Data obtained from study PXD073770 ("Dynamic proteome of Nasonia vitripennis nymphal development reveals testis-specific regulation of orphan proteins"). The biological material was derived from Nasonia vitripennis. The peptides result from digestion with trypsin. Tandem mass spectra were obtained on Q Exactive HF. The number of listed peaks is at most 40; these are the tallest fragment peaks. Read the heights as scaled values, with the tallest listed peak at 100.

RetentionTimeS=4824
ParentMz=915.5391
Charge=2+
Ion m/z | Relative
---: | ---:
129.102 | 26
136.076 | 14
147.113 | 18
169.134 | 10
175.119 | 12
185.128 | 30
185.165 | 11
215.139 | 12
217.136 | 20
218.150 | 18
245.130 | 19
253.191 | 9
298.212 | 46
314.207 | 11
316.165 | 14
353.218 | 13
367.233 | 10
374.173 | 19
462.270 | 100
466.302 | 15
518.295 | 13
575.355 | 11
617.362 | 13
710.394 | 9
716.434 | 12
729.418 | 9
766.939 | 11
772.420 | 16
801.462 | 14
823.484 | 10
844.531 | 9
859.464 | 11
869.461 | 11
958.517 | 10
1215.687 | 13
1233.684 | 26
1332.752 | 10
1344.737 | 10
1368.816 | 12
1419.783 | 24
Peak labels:
| m/z | ion |
|---|---|
| 147.113 | y1 +K |
| 218.150 | y2 +A |
| 462.270 | y4 +PF |
| 575.355 | y5 +L |
| 1233.684 | y11 |
| 1332.752 | y12 +V |
| 1419.783 | y13 +S |
| 710.394 | y13^2 |
| 766.939 | y14^2 +L |
| 823.484 | y15^2 +L |
| 185.128 | b2 +LA |
| 298.212 | b3 +L |
| 1368.816 | b13 |
| 129.102 | y1-18 |
| 217.136 | internal PF-28 |
| 245.130 | internal PF |
| 314.207 | internal LLS |
| 316.165 | internal PFA |
Top hit: LALLSVSDKTNLLPFAK
Match probability: 99%
Mods: none
Mass error: -1.4 ppm
Matched intensity: 61%
Cleavages seen: 9 of 16
Protein match: Bifunctional purine biosynthesis protein ATIC (100116524, A0A7M7GCM5)
Protein's organism: Nasonia vitripennis
Precursor neutral mass: 1829.064 Da
Order not shown by the fragments: L1-A2, S7-L12, P14-F15